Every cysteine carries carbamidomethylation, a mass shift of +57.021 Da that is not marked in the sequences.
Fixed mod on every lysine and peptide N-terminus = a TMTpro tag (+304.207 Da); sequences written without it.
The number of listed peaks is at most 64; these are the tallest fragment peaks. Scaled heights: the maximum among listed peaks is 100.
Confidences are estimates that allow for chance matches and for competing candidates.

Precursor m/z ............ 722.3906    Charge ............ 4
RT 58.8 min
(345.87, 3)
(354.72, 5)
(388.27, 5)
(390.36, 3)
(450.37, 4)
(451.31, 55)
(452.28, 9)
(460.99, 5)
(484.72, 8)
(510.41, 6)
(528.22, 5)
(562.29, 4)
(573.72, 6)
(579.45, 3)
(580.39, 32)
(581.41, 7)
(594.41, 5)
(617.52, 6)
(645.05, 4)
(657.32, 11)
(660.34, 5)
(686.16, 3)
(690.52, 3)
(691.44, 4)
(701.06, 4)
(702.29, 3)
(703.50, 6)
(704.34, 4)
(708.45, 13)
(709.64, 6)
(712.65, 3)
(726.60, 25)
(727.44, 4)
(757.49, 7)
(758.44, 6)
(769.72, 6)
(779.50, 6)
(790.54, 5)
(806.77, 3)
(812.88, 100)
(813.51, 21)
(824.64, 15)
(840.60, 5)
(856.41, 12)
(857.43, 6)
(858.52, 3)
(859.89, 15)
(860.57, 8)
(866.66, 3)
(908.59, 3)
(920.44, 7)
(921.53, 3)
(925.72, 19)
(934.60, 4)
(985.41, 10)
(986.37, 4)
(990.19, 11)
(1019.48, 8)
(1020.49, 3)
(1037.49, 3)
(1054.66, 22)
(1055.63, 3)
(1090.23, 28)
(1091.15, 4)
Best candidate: SSDYYVKPVAMEEAQEK
P(correct): 0.99
Alternative assignments: none found
Mods: only the fixed ones | Elemental formula: C110[13C]21H207N23[15N]6O40S | Mass error: +1.1 ppm | Matched intensity: 49% | Cleavages seen: 13 of 16 | Protein: S-arrestin (SAG, P10523) | Organism: Homo sapiens | Measured neutral mass: 2885.533 Da | Peptide ends: one end was not made by the enzyme
Peak identities:
(345.87, 3) [n/a]
(354.72, 5) [n/a]
(388.27, 5) [n/a]
(390.36, 3) [n/a]
(450.37, 4) [n/a]
(451.31, 55) [y1]
(452.28, 9) [y1 13C]
(460.99, 5) [n/a]
(484.72, 8) [n/a]
(510.41, 6) [n/a]
(528.22, 5) [n/a]
(562.29, 4) [n/a]
(573.72, 6) [n/a]
(579.45, 3) [n/a]
(580.39, 32) [y2]
(581.41, 7) [y2 13C]
(594.41, 5) [b3]
(617.52, 6) [n/a]
(645.05, 4) [n/a]
(657.32, 11) [n/a]
(660.34, 5) [n/a]
(686.16, 3) [n/a]
(690.52, 3) [n/a]
(691.44, 4) [y3-NH3]
(701.06, 4) [n/a]
(702.29, 3) [n/a]
(703.50, 6) [n/a]
(704.34, 4) [n/a]
(708.45, 13) [y3]
(709.64, 6) [y3 13C]
(712.65, 3) [n/a]
(726.60, 25) [b7^2]
(727.44, 4) [n/a]
(757.49, 7) [b4]
(758.44, 6) [n/a]
(769.72, 6) [n/a]
(779.50, 6) [y4]
(790.54, 5) [n/a]
(806.77, 3) [n/a]
(812.88, 100) [n/a]
(813.51, 21) [n/a]
(824.64, 15) [b9^2]
(840.60, 5) [n/a]
(856.41, 12) [n/a]
(857.43, 6) [n/a]
(858.52, 3) [n/a]
(859.89, 15) [b10^2]
(860.57, 8) [n/a]
(866.66, 3) [n/a]
(908.59, 3) [y5]
(920.44, 7) [b5]
(921.53, 3) [b5 13C]
(925.72, 19) [b11^2 or y11-H2O^2]
(934.60, 4) [y11^2]
(985.41, 10) [n/a]
(986.37, 4) [n/a]
(990.19, 11) [b12^2]
(1019.48, 8) [b6]
(1020.49, 3) [n/a]
(1037.49, 3) [y6]
(1054.66, 22) [b13^2]
(1055.63, 3) [n/a]
(1090.23, 28) [b14^2]
(1091.15, 4) [n/a]

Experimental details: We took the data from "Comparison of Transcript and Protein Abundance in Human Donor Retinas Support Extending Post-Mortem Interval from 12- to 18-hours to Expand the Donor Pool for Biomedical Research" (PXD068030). Source organism: Homo sapiens. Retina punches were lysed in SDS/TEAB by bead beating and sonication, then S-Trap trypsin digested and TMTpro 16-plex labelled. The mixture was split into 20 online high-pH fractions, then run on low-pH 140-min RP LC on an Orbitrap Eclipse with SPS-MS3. Recorded for this sample: material: retina (macular punch inferior to fovea); mixed in multiplex: post-mortem interval 12 h and 18 h, 7 donors; fraction: high pH fraction 24% acetonitrile. Digestion: trypsin. The instrument in this experiment was Orbitrap Eclipse; ions were fragmented by CID. Fragments were measured at unit resolution, so match them within 0.5 m/z.